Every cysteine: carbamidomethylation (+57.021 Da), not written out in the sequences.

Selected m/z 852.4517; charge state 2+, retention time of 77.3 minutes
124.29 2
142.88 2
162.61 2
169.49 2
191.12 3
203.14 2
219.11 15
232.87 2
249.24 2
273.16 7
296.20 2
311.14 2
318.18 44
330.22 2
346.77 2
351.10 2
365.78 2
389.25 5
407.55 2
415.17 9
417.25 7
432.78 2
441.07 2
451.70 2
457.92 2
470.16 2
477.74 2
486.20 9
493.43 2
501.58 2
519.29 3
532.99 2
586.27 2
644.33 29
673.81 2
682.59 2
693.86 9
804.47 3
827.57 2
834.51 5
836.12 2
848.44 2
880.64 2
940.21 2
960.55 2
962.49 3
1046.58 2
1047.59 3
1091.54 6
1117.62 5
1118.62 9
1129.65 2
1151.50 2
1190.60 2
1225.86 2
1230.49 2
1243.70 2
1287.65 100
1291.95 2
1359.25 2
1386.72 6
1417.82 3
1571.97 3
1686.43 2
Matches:
1. FAVVPVENSLEGSISR (99%)
Modified residues: none; Mass error: -0.1 ppm; Bond coverage: 8 of 15; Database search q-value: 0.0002
Fragment ions:
* 519.29 = y5
* 848.44 = y8
* 962.49 = y9
* 1091.54 = y10
* 1190.60 = y11
* 1287.65 = y12
* 644.33 = y12++
* 1386.72 = y13
* 693.86 = y13++
* 219.11 = b2
* 318.18 = b3
* 417.25 = b4
* 191.12 = a2
* 389.25 = a4
* 296.20 = internal VVP

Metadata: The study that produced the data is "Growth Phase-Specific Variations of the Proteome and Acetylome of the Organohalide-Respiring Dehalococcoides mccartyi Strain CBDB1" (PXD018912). The sample comes from Dehalococcoides mccartyi CBDB1. Sample details: strain: CBDB1; material: cells; medium: carbonate-buffered synthetic medium with acetate, hydrogen and 1,2,3-trichlorobenzene. Digestion: trypsin.